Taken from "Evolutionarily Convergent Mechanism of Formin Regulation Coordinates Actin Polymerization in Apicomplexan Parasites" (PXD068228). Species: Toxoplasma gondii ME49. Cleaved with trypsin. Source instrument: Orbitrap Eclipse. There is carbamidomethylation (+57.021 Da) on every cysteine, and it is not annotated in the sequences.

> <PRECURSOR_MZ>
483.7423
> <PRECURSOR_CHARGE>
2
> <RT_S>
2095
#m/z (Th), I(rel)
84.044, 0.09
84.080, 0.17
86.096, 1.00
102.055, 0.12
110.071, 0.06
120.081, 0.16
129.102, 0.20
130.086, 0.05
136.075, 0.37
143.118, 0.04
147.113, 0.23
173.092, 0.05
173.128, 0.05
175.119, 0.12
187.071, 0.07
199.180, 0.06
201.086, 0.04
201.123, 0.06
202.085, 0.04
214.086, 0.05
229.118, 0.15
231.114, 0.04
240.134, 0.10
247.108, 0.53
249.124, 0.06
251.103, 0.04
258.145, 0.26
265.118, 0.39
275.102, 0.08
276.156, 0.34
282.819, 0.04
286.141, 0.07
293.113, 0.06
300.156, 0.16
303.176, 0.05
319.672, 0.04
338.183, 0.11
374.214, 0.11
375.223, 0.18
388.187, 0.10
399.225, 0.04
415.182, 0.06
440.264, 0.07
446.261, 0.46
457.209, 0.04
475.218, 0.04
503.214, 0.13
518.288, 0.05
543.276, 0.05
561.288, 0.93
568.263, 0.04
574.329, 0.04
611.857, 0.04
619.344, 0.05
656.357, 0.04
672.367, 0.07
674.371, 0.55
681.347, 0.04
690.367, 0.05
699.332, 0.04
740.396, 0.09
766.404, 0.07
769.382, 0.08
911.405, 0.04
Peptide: EYLDAVEK
P(correct): 99%
Next best: none
Molecular formula: C43H67N9O16; Calculated mass: 965.4706 Da; Mass error: -0.5 ppm; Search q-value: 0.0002; Protein match: Glycogen debranching enzyme (TGME49_226910, S8EXR5); Organism: Toxoplasma gondii; Observed mass: 965.470 Da; Residues the ladder does not order: E1-Y2
Ion assignments:
84.04	imm(E-H2O)
84.08	imm(K-NH3)
86.10	imm(L/I)
102.06	a1
129.10	y1-H2O
130.09	y1-NH3
136.08	imm(Y)
147.11	y1
187.07	int DA
201.12	int LD-CO
229.12	int LD
258.15	y2-H2O
265.12	a2
275.10	b2-H2O
276.16	y2
286.14	int DAV
293.11	b2
300.16	int LDA
375.22	y3
388.19	b3-H2O
399.23	int LDAV
415.18	int DAVE
446.26	y4
503.21	b4-H2O
543.28	y5-H2O
561.29	y5
656.36	y6-H2O
674.37	y6